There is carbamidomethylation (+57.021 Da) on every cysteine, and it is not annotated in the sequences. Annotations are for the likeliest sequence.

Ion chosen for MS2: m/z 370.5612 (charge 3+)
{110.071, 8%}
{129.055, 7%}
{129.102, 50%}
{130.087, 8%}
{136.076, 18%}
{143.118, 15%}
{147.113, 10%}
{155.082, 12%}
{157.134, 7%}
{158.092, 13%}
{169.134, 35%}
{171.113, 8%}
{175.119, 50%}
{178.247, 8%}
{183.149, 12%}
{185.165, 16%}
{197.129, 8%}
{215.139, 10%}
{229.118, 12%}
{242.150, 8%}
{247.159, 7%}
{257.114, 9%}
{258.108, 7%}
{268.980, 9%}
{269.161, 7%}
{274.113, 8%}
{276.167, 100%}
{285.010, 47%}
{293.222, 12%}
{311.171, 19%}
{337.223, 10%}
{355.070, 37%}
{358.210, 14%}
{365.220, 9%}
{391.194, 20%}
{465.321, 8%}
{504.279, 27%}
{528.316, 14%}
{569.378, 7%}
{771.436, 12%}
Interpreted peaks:
175.119,y1 +R
276.167,y2 +T
391.194,y3 +D
504.279,y4 +L
771.436,y7 +GPI
247.159,b5²⁺
158.092,y1-NH3
365.220,int. PGPI
Ranked matches:
1) IKPGPILDTR 0.99
Molecular formula: C50H88N14O14 | Calculated monoisotopic mass: 1108.6604 Da | Backbone bonds with an ion: 6 of 9 | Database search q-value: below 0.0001 | Measured neutral mass: 1108.662 Da | Order taken from the database: I1-P3, G4-P5

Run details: Derived from Moorella thermoacetica ATCC 39073. Sample details: strain: ATCC 39073. Protease for the digest: trypsin. These are HCD spectra acquired on Orbitrap Fusion Lumos.